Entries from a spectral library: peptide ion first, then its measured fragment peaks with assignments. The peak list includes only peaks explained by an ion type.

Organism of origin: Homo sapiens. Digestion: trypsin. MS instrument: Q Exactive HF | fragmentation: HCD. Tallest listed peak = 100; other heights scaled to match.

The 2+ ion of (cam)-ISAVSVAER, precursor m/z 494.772
143.118 = 100 <a1+>; 175.119 = 11 <y1+>; 230.150 = 10 <a2+>; 240.134 = 12 <b2-H2O+>; 258.145 = 10 <b2+>;
311.171 = 11 <b3-H2O+>; 329.183 = 2 <b3+>; 375.199 = 3 <y3+>; 474.267 = 3 <y4+>; 561.299 = 19 <y5+>;
660.367 = 15 <y6+>; 731.405 = 35 <y7+>; 800.427 = 3 <y8-H2O+>; 818.436 = 41 <y8+>
Confidence: 85%